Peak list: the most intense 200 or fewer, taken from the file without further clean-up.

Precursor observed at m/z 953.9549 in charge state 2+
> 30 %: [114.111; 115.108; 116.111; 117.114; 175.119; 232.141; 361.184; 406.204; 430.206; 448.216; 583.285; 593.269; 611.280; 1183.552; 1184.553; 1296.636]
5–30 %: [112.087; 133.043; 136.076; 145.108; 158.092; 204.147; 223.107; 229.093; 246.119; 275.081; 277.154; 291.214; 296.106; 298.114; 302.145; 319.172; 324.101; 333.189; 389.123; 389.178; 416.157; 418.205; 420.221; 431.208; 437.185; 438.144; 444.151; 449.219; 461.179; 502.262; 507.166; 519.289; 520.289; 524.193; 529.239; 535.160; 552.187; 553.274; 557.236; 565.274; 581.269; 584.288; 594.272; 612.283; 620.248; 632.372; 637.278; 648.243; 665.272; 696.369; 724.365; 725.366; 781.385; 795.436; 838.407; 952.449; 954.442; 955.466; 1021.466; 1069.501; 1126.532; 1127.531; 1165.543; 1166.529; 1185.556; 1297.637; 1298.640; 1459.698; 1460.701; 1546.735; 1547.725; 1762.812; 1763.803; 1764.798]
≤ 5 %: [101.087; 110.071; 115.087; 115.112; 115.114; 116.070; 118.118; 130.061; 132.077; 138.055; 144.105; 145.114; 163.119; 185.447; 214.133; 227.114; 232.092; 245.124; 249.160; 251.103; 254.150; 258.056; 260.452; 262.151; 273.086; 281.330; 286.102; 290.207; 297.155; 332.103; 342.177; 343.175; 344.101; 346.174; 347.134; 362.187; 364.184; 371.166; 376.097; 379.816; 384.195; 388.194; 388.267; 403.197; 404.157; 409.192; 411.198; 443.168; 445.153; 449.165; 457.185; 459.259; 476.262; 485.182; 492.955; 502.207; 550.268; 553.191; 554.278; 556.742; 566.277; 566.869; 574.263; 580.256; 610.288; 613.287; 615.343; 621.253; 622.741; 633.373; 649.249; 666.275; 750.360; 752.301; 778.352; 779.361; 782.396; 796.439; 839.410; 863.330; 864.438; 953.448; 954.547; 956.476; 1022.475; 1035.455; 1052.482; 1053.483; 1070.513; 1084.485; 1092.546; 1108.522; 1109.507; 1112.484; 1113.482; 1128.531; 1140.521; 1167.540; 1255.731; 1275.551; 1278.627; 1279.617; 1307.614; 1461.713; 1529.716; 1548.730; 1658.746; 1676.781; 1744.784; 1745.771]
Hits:
  [iTRAQ4plex]-SESYIGGNC[Carbamidomethyl]YILSGSR: high
Modifications: an iTRAQ 4-plex tag on the N-terminus and carbamidomethylation on C9
Monoisotopic mass: 1905.9013 Da
Error: -3.2 ppm
Protein: Lipopolysaccharide-responsive and beige-like anchor protein (Lrba, Q9ESE1)
Location: 2640-2655
Neutral mass: 1905.895 Da
Residues the ladder does not order: N8-C9
Assigned peaks:
- R-NH3 immonium, 112.087
- reporter ion, 114.111
- reporter ion, 115.108
- reporter ion, 115.112
- reporter ion, 115.114
- reporter ion, 116.111
- reporter ion, 117.114
- reporter ion isotope, 118.118
- C(cam) immonium, 133.043
- Y immonium, 136.076
- cleaved tag, 145.108
- y(1)-NH3+, 158.092
- y(1)+, 175.119
- a(1)+, 204.147
- internal-SY-CO, 223.107
- internal-GGN, 229.093
- internal-SGS, 232.092
- b(1)+, 232.141
- y(2)-NH3+, 245.124
- internal-YI-CO, 249.160
- internal-SY, 251.103
- y(2)+, 262.151
- internal-NC[Carbamidomethyl], 275.081
- internal-YI, 277.154
- internal-C[Carbamidomethyl]Y-CO, 296.106
- y(3)-NH3+, 302.145
- y(3)+, 319.172
- internal-C[Carbamidomethyl]Y, 324.101
- internal-GNC[Carbamidomethyl], 332.103
- a(2)+, 333.189
- internal-IGGN, 342.177
- b(2)-H2O+, 343.175
- internal-SYI-H2O, 346.174
- b(2)+, 361.184
- b(2)+ isotope, 362.187
- internal-SYI, 364.184
- y(4)-H2O+, 388.194
- internal-GGNC[Carbamidomethyl], 389.123
- y(4)-NH3+, 389.178
- y(4)+, 406.204
- a(3)+, 420.221
- b(3)-H2O+, 430.206
- b(3)-H2O+ isotope, 431.208
- internal-C[Carbamidomethyl]YI, 437.185
- internal-NC[Carbamidomethyl]Y, 438.144
- b(3)+, 448.216
- b(3)+ isotope, 449.219
- y(5)-NH3+, 502.262
- y(5)+, 519.289
- y(5)+ isotope, 520.289
- internal-C[Carbamidomethyl]YIL, 550.268
- a(4)+, 583.285
- a(4)+ isotope, 584.288
- b(4)-H2O+, 593.269
- b(4)-H2O+ isotope, 594.272
- b(4)+, 611.280
- b(4)+ isotope, 612.283
- b(4)+ 2nd isotope, 613.287
- y(6)-NH3+, 615.343
- y(6)+, 632.372
- y(6)+ isotope, 633.373
- a(5)+, 696.369
- b(5)+, 724.365
- b(5)+ isotope, 725.366
- b(6)+, 781.385
- y(7)+, 795.436
- y(7)+ isotope, 796.439
- b(7)+, 838.407
- b(7)+ isotope, 839.410
- y(9)-NH3+, 1052.482
- y(9)-NH3+ isotope, 1053.483
- y(9)+, 1069.501
- y(9)+ isotope, 1070.513
- a(9)+, 1084.485
- y(10)-H2O+, 1108.522
- y(10)-NH3+, 1109.507
- b(9)+, 1112.484
- b(9)+ isotope, 1113.482
- y(10)+, 1126.532
- y(10)+ isotope, 1127.531
- y(10)+ 2nd isotope, 1128.531
- y(11)-H2O+, 1165.543
- y(11)-NH3+, 1166.529
- y(11)-NH3+ isotope, 1167.540
- y(11)+, 1183.552
- y(11)+ isotope, 1184.553
- y(11)+ 2nd isotope, 1185.556
- b(10)+, 1275.551
- y(12)-H2O+, 1278.627
- y(12)-NH3+, 1279.617
- y(12)+, 1296.636
- y(12)+ isotope, 1297.637
- y(12)+ 2nd isotope, 1298.640
- y(13)+, 1459.698
- y(13)+ isotope, 1460.701
- y(13)+ 2nd isotope, 1461.713
- y(14)-NH3+, 1529.716
- y(14)+, 1546.735
- y(14)+ isotope, 1547.725
- y(14)+ 2nd isotope, 1548.730
- y(15)-NH3+, 1658.746

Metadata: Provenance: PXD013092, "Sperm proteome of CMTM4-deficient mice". Biological source: Mus musculus. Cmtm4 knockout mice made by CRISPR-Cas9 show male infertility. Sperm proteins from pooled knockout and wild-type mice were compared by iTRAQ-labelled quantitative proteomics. Sample conditions: material: sperm; itraq mix: Cmtm4 knockout and wild type. The digestion used trypsin. Data were collected on Q Exactive.